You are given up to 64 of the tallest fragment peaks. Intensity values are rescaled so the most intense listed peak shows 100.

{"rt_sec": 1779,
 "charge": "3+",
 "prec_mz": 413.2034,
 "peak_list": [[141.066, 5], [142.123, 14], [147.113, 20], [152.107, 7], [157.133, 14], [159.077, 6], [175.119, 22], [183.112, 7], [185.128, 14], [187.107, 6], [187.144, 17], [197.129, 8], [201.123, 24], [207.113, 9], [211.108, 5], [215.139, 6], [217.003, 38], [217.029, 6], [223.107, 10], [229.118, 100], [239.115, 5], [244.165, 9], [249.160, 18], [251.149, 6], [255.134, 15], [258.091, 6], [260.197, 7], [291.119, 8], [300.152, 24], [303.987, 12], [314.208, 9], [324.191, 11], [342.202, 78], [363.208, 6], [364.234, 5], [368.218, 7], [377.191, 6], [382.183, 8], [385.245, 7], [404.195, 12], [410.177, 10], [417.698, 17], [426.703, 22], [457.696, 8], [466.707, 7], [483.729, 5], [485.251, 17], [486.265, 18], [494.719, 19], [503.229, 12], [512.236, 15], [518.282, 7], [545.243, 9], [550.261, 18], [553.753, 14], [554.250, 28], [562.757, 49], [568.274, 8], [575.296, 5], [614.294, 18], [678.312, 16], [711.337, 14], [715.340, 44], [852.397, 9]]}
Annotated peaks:
175.119 y(1)
485.251 y(3)
614.294 y(4)
715.340 y(5)
852.397 y(6)
426.703 y(6)++
483.729 y(7)++
512.236 y(8)++
562.757 y(9)++
215.139 b(2)
417.698 y(6)-H2O++
503.229 y(8)-H2O++
553.753 y(9)-H2O++
554.250 y(9)-NH3++
197.129 b(2)-H2O
187.144 a(2)
244.165 a(3)
410.177 int. TGNH
Candidate: LTGNHTEFYR 0.99
Mods: none; Elemental formula: C55H80N16O17; Precursor error: -0.3 ppm; Explained intensity: 33%; Backbone bonds with an ion: 8 of 9; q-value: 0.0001; From protein: Mitochondrial inner membrane protein OXA1L (OXA1L, Q3SYV3); Residues: 188-197; Neutral mass: 1236.588 Da; Order taken from the database: F8-Y9

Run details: The sample under study is from Bos taurus. Experimental condition: material: testes parenchyma. Digestion enzyme: trypsin. Acquisition details: instrument Q Exactive, fragmentation HCD.